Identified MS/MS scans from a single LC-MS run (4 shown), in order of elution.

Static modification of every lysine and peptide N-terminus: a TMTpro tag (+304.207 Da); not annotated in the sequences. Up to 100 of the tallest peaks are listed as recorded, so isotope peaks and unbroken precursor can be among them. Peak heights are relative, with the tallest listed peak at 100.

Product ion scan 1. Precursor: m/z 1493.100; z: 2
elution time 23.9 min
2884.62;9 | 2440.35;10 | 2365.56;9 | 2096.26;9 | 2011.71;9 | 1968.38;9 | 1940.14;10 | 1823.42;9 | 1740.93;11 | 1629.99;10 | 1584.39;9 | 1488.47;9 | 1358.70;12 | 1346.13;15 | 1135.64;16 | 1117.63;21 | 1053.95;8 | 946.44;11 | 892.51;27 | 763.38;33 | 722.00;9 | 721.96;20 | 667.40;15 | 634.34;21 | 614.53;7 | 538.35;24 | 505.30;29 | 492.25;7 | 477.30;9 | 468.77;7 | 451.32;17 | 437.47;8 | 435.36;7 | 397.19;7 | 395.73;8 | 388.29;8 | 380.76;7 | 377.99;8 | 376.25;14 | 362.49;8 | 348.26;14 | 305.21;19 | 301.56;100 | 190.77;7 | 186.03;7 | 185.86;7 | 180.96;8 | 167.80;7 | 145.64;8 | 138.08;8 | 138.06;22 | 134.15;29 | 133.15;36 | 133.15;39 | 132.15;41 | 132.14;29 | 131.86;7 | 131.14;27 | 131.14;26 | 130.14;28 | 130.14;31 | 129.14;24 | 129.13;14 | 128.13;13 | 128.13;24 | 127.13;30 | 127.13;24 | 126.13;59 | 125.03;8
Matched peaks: 126.13 tag reporter, 132.15 tag reporter, 133.15 tag reporter, 133.15 tag reporter, 763.38 b4, 130.14 tag reporter, 127.13 tag reporter, 132.14 tag reporter, 134.15 tag reporter, 505.30 b2, 130.14 tag reporter, 892.51 y5, 131.14 tag reporter, 131.14 tag reporter, 538.35 y2, 127.13 tag reporter, 129.14 tag reporter, 128.13 tag reporter, 1117.63 y7-98, 634.34 b3, 305.21 cleaved tag, 451.32 y1, 667.40 y3, 348.26 a1, 376.25 b1, 129.13 tag reporter, 128.13 tag reporter, 946.44 b7-98, 477.30 a2
Best candidate: AEEEGGS(+79.97)EEEGS(+79.97)DRS(+79.97)PQESK [fairly confident, 90%]
Molecular formula: C98[13C]14H182N27[15N]4O57P3; Theoretical neutral mass: 2984.1860 Da; Source protein: Neurofilament medium polypeptide (Nefm, P08553)

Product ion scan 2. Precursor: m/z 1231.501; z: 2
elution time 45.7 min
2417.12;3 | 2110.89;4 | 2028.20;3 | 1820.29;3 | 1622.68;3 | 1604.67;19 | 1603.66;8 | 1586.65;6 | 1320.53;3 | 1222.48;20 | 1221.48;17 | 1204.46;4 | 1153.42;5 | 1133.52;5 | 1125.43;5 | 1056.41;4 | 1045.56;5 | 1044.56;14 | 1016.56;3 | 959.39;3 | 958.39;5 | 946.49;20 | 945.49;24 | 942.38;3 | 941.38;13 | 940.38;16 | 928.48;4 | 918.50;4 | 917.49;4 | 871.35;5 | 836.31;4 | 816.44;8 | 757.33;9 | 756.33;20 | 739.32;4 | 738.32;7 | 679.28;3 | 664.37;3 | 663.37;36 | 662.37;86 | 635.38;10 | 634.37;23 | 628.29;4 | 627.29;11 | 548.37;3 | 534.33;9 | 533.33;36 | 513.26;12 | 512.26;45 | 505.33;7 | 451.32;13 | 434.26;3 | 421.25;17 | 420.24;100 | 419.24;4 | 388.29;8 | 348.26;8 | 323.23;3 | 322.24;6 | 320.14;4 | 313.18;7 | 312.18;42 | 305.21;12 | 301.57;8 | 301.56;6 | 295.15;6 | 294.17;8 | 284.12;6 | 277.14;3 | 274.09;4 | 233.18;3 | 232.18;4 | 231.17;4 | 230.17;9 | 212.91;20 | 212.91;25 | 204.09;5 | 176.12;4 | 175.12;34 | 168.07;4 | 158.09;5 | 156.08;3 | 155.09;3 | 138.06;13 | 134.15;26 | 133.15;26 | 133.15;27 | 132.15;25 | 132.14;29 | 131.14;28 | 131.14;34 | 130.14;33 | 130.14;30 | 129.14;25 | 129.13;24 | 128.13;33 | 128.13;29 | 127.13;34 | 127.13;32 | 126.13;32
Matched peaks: 420.24 b1, 662.37 b3, 512.26 y4, 312.18 y2, 663.37 b3 isotope, 533.33 b2, 127.13 tag reporter, 175.12 y1, 131.14 tag reporter, 128.13 tag reporter, 130.14 tag reporter, 127.13 tag reporter, 126.13 tag reporter, 130.14 tag reporter, 128.13 tag reporter, 132.14 tag reporter, 131.14 tag reporter, 133.15 tag reporter, 134.15 tag reporter, 133.15 tag reporter, 129.14 tag reporter, 132.15 tag reporter, 129.13 tag reporter, 945.49 b6, 634.37 a3, 756.33 y6, 1222.48 parent-17^2+, 946.49 b6 isotope, 421.25 b1 isotope, 940.38 y8-98, 1044.56 b7, 941.38 y8-98 isotope, 513.26 y4 isotope, 305.21 cleaved tag, 627.29 y5, 635.38 a3 isotope, 534.33 b2 isotope, 757.33 y6 isotope, 294.17 y2-18, 816.44 b5, 313.18 y2 isotope, 505.33 a2, 738.32 y6-18, 284.12 EPG internal, 295.15 y2-17, 158.09 y1-17, 871.35 y7, 1045.56 b7 isotope, 917.49 a6, 739.32 y6-18 isotope, 628.29 y5 isotope, 918.50 a6 isotope, 176.12 y1 isotope, 1016.56 a7, 942.38 y8-98 2nd isotope, 664.37 b3 2nd isotope
Best candidate: DLEPGEVPS(+79.97)DS(+79.97)DEDAEHR picked at isotope +1 [confident, 99%]
Molecular formula: C88[13C]7H148N24[15N]2O46P2; Theoretical neutral mass: 2459.9692 Da; Source protein: Msx2-interacting protein (Spen, Q62504)

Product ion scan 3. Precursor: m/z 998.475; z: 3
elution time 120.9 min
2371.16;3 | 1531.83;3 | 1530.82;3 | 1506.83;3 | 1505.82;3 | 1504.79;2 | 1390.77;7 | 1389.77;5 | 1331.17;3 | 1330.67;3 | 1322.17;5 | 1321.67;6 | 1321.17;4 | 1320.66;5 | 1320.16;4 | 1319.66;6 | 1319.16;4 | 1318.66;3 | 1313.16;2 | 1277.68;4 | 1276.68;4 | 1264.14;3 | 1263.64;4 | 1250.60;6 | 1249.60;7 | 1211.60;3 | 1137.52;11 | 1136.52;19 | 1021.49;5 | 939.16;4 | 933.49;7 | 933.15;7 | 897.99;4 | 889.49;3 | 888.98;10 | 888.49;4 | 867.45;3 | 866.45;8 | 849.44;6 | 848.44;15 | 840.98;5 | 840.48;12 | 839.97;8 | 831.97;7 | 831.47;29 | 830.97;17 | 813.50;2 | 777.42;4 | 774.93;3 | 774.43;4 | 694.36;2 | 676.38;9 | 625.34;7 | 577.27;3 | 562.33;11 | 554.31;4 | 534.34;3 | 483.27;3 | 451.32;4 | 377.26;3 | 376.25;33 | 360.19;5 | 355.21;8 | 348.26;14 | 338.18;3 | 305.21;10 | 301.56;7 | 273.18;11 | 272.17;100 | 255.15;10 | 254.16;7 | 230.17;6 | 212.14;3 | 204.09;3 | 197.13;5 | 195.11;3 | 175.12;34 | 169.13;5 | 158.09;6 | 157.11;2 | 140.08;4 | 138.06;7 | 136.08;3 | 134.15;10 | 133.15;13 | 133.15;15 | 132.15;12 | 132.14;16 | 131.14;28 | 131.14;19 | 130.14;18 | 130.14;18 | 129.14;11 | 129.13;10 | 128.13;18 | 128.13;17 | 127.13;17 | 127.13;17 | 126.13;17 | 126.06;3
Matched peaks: 272.17 y2, 175.12 y1, 376.25 b1, 131.14 tag reporter, 1136.52 b7, 131.14 tag reporter, 130.14 tag reporter, 128.13 tag reporter, 130.14 tag reporter, 127.13 tag reporter, 127.13 tag reporter, 128.13 tag reporter, 126.13 tag reporter, 132.14 tag reporter, 133.15 tag reporter, 348.26 a1, 133.15 tag reporter, 132.15 tag reporter, 129.14 tag reporter, 562.33 b2, 1137.52 b7 isotope, 273.18 y2 isotope, 305.21 cleaved tag, 129.13 tag reporter, 134.15 tag reporter, 255.15 y2-17, 676.38 b3, 355.21 y3-98, 866.45 y9-98, 1249.60 b8, 254.16 y2-18, 625.34 y6-98, 1250.60 b8 isotope, 158.09 y1-17, 197.13 PV internal, 169.13 PV-28 internal, 1021.49 b6, 777.42 b4, 554.31 y5-98, 377.26 b1 isotope, 867.45 y9-98 isotope, 534.34 a2, 136.08 Imm-Y, 483.27 y4-98, 157.11 y1-18
Best candidate: AWNTEDDLPVY(+79.97)LARPGSAAQT(+79.97)PR picked at isotope +1 [fairly confident, 85%]; or AWNTEDDLPVYLARPGS(+79.97)AAQT(+79.97)PR picked at isotope +1 [doubtful, 15%]
These differ only in where the modification sits.
Molecular formula: C119[13C]7H197N33[15N]2O45P2; Theoretical neutral mass: 2991.3854 Da; Source protein: Dihydropyrimidinase-related protein 1 (Crmp1, Q6P1J1)

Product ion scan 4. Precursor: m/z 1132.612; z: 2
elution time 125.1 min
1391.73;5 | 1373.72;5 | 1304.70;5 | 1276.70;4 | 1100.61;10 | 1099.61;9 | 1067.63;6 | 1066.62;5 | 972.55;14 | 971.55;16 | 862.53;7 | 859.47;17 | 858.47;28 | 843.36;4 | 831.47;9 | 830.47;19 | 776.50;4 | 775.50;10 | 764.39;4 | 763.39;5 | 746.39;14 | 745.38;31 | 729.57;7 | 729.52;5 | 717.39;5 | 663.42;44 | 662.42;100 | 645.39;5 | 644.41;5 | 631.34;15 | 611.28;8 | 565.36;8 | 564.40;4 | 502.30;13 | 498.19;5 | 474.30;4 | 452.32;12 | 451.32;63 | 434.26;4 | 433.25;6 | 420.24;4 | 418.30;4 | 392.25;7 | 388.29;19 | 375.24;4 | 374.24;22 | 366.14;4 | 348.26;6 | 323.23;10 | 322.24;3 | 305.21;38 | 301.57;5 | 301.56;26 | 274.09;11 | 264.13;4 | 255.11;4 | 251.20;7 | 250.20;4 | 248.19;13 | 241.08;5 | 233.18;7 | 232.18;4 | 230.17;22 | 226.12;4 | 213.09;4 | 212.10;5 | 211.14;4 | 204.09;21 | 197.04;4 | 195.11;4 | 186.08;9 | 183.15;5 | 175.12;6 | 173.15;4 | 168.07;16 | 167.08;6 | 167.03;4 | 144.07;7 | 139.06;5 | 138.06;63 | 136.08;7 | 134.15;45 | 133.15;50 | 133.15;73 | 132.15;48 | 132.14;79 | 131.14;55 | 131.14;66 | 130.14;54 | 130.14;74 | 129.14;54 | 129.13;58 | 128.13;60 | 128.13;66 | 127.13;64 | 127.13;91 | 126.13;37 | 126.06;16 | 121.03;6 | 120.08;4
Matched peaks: 662.42 y3, 127.13 tag reporter, 132.14 tag reporter, 130.14 tag reporter, 133.15 tag reporter, 128.13 tag reporter, 131.14 tag reporter, 127.13 tag reporter, 451.32 y1, 128.13 tag reporter, 129.13 tag reporter, 131.14 tag reporter, 130.14 tag reporter, 129.14 tag reporter, 133.15 tag reporter, 132.15 tag reporter, 134.15 tag reporter, 663.42 y3 isotope, 305.21 cleaved tag, 126.13 tag reporter, 745.38 b4-98, 858.47 b5-98, 859.47 b5-98 isotope, 971.55 b6-98, 631.34 b3-98, 746.39 b4-98 isotope, 972.55 b6-98 isotope, 502.30 b2-98, 452.32 y1 isotope, 775.50 y4, 1100.61 b7-98 isotope, 1099.61 b7-98, 565.36 y2, 862.53 y5, 1067.63 y7 isotope, 1066.62 y7, 645.39 y3-17, 644.41 y3-18, 120.08 Imm-F, 843.36 b4, 776.50 y4 isotope
Best candidate: S(+79.97)QENILQGFSLPNK picked at isotope +1 [fairly confident, 95%]
Molecular formula: C85[13C]14H162N21[15N]4O32P; Theoretical neutral mass: 2262.1906 Da

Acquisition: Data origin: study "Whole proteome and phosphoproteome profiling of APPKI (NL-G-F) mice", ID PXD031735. Species sampled: Mus musculus. For digestion, trypsin was used. Fragmentation by HCD; spectra measured on Q Exactive HF.